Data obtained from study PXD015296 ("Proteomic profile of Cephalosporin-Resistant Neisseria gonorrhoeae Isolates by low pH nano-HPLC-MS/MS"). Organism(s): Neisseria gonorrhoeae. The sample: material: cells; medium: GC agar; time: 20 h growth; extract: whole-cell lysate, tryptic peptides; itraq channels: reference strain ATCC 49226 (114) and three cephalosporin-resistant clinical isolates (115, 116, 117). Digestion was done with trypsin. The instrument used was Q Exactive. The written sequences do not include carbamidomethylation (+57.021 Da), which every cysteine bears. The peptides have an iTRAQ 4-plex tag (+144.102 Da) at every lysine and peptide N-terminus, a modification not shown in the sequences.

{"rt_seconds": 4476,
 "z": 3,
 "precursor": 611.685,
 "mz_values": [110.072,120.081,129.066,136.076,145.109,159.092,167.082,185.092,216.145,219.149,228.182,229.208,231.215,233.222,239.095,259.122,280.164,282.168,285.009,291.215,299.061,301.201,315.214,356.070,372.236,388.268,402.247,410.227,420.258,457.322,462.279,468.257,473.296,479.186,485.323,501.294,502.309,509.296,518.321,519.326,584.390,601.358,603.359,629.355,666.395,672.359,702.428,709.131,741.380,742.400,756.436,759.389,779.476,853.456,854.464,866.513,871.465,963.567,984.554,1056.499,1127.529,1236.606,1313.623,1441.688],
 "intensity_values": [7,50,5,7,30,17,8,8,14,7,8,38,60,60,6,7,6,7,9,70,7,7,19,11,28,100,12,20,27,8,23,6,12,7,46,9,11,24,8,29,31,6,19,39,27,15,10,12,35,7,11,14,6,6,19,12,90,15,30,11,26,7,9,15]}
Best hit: VQLVGDDLFVTNPK
Estimated probability: 0.99
Mods: only the fixed ones
Chemical formula: C78[13C]6H137N19[15N]2O24
Calculated mass: 1832.0287 Da
Explained intensity: 41%
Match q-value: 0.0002
Protein's organism: Neisseria gonorrhoeae
Fragment annotation: {"388.27": "y2", "871.47": "b7", "291.22": "y1", "120.08": "F immonium", "485.32": "b3", "584.39": "b4", "145.11": "cleaved tag", "984.55": "b8", "372.24": "b2", "603.36": "y4", "502.31": "y3", "756.44": "b6", "702.43": "y5", "457.32": "a3", "853.46": "b7-H2O"}
Probable co-eluting peptide: HQVYSIPSLFVEK, charge 3, m/z 612.35; its peaks: b2 410.23, y2 420.26, b3 509.30, y3 519.33, y4 666.40, b4 672.36, b5 759.39, y5 779.48, y6 866.51, y7 963.57